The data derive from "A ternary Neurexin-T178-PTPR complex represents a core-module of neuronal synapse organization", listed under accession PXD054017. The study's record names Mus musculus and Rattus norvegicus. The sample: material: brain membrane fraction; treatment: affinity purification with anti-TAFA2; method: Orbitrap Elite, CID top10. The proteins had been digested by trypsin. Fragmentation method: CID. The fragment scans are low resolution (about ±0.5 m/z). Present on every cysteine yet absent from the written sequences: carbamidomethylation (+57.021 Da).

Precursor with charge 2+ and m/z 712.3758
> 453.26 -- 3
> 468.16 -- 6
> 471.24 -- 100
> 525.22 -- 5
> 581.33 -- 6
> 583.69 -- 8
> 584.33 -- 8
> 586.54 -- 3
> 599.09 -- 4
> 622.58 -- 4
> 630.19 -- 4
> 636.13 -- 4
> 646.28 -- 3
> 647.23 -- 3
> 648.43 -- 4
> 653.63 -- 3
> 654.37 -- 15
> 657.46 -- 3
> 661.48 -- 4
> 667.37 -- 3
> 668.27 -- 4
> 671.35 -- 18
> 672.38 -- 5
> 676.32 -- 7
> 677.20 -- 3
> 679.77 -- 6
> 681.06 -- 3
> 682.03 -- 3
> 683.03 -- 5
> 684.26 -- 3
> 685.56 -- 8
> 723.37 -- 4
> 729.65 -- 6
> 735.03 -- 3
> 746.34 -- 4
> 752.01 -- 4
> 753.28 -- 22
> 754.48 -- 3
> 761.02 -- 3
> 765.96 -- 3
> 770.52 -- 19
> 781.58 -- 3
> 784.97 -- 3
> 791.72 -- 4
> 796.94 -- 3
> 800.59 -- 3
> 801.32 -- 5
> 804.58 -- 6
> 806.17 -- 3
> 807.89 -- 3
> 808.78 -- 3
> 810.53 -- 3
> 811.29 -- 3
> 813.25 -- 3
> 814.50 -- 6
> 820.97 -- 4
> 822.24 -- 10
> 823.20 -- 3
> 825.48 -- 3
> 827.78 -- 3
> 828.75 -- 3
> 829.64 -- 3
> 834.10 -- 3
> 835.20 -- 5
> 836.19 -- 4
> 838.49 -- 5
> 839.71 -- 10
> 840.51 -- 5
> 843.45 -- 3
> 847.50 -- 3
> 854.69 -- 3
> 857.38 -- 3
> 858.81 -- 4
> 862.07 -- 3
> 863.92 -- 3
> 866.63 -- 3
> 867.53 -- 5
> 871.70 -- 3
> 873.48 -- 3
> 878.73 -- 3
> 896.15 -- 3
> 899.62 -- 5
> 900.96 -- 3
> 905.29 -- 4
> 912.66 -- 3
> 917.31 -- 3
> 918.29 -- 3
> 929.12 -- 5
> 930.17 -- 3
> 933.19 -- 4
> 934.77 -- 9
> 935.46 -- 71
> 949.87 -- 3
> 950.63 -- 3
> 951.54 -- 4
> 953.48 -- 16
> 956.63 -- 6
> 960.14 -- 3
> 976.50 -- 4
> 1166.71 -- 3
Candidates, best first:
1) (fo)-NDPIGEVSIPLNK (0.90)
Monoisotopic mass: 1422.7355 Da | Precursor error: +1.1 ppm | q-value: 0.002 | Residues the ladder does not order: N1-D2, P3-I4, P10-K13
Marked peaks:
y4-H2O+ 453.26
b4+ 468.16
y4+ 471.24
b5+ 525.22
y11++ 583.69
y5+ 584.33
y6-NH3+ or b6+ 654.37
y6+ 671.35
y6+ M+1 672.38
b7+ 753.28
b7+ M+1 754.48
y7+ 770.52
b8-H2O+ 822.24
b8-H2O+ M+1 823.20
b9-H2O+ 935.46
b9+ 953.48
y11+ 1166.71